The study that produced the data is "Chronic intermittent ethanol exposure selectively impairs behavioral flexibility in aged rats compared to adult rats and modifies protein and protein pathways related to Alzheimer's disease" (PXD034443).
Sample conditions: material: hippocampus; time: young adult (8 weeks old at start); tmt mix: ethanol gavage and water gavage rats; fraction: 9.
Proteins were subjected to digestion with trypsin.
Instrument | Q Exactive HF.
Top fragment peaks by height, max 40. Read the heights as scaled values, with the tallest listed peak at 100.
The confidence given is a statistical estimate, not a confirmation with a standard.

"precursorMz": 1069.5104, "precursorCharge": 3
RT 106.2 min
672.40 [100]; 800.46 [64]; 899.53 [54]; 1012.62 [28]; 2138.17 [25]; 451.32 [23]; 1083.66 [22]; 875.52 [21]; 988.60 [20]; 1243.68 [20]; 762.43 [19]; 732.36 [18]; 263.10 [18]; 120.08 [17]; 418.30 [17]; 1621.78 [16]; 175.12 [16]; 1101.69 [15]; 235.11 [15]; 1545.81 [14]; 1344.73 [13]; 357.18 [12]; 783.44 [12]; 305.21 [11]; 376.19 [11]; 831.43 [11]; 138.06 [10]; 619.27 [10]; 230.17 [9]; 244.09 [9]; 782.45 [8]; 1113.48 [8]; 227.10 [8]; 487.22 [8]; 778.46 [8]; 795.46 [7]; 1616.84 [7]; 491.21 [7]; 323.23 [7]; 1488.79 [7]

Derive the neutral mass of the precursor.
3205.509 Da, i.e. (m/z − 1.00728) × 3.

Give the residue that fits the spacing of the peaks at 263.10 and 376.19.
The observed gap, 113.09, agrees with the residue mass of leucine or isoleucine (L/I), 113.08.

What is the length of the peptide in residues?
30 residues long.

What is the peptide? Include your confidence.
DFLDQLVDVDGDEEAGGSTC[Carbamidomethyl]ALVQPSTIVR
Match probability: 0.99

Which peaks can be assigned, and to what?
120.08 (imm. F), 175.12 (y1), 235.11 (a2), 244.09 (DQ internal), 263.10 (b2), 357.18 (LDQ internal), 376.19 (b3), 491.21 (b4), 619.27 (b5), 672.40 (y6), 732.36 (b6), 782.45 (y7-H2O), 783.44 (y7-NH3), 800.46 (y7), 831.43 (b7), 899.53 (y8), 1012.62 (y9), 1083.66 (y10), 1243.68 (y11), 1344.73 (y12), 1488.79 (y14), 1545.81 (y15), 1616.84 (y16)

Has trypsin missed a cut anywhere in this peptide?
Missed sites: 0.

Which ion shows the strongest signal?
m/z 672.40 is assigned as y6, that is, the last 6 residues (PSTIVR), charge 1+.